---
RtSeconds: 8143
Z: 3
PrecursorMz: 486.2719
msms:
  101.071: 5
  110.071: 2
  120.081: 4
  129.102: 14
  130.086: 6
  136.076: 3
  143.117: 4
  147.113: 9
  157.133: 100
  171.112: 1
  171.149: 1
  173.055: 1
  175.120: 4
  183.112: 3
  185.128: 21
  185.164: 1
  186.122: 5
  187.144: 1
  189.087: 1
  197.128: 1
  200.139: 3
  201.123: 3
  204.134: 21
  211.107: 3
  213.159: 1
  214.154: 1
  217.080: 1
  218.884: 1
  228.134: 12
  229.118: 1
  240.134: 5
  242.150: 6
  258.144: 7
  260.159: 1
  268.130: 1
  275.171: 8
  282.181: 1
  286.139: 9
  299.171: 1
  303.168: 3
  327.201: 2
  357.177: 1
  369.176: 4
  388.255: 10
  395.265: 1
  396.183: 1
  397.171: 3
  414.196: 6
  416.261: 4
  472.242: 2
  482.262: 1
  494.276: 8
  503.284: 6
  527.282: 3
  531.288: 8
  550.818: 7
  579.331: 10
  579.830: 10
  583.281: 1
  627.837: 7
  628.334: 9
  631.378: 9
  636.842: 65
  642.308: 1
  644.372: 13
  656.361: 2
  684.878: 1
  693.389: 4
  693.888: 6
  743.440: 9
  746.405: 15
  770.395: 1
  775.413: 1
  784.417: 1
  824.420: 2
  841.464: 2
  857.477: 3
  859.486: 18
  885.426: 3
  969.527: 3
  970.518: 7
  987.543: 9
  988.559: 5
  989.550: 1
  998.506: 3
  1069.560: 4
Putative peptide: ALN[+0.9840]GIQLDKDLAGK
Match probability: 95%
Mods: deamidation on N3 | Monoisotopic mass: 1455.7933 Da | Precursor error: +0.4 ppm | Explained intensity: 77% | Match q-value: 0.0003 | Observed mass: 1455.794 Da | Order not fixed by the main ion series: none
Fragment ions: 101.071: Imm-Q, 129.102: y1-H2O, 130.086: y1-NH3, 143.117: internal GI-CO, 147.113: y1, 157.133: a2, 171.112: internal GI, 173.055: internal N[+0.9840]G, 185.128: b2, 186.122: y2-H2O, 201.123: internal LN[+0.9840]-CO, 204.134: y2, 214.154: internal IQ-CO, 229.118: internal LN[+0.9840], 242.150: internal IQ, 258.144: y3-NH3, 275.171: y3, 286.139: internal LN[+0.9840]G, 299.171: internal GIQ, 357.177: b4, 388.255: y4, 414.196: internal N[+0.9840]GIQ, 472.242: internal LDKD, 494.276: y9++, 503.284: y5, 550.818: y10++, 579.331: y11++, 579.830: y11++ isotope, 627.837: y12-H2O++, 628.334: y12-NH3++, 631.378: y6, 636.842: y12++, 684.878: y13-NH3++, 693.389: y13++, 693.888: y13++ isotope, 746.405: y7, 859.486: y8, 969.527: y9-H2O, 970.518: y9-NH3, 987.543: y9, 1069.560: b10

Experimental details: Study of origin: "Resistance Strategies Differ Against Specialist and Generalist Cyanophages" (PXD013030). The proteins had been digested by trypsin. Fragmentation was carried out by HCD, with Q Exactive as the instrument.